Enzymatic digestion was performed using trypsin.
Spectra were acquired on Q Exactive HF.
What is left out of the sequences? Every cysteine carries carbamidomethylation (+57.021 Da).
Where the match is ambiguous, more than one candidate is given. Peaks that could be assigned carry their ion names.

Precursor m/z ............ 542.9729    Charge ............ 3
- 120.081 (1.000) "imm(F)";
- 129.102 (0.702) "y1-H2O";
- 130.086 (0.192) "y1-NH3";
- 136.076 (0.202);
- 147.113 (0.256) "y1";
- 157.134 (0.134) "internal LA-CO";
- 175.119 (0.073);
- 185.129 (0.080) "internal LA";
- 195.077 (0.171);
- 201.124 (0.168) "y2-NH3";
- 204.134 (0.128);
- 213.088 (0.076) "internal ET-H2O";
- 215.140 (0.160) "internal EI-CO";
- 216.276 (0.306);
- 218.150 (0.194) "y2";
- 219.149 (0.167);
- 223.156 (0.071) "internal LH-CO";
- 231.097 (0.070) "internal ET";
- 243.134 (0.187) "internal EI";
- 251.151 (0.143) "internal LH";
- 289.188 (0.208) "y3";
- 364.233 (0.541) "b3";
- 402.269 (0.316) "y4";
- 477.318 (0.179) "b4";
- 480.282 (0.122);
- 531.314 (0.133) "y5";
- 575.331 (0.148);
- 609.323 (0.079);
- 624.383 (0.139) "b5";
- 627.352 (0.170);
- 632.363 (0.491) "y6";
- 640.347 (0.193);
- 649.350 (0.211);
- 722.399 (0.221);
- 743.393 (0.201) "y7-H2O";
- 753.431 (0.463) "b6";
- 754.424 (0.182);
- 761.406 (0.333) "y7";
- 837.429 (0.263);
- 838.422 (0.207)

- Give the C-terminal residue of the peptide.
  Lysine, i.e. K.

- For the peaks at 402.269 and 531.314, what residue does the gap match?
  Between the peaks lies a gap of 129.045, matching glutamate (E), for which the residue mass is 129.043.

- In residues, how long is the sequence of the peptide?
  It has 14 residues.

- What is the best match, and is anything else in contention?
  LLHIFEIETELAAK, probability 99%

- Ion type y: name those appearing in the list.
  y1, y2, y3, y4, y5, y6 and y7.

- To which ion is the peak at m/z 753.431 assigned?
  Identity of m/z 753.431: b6 - the first 6 residues (LLHIFE), charge 1+.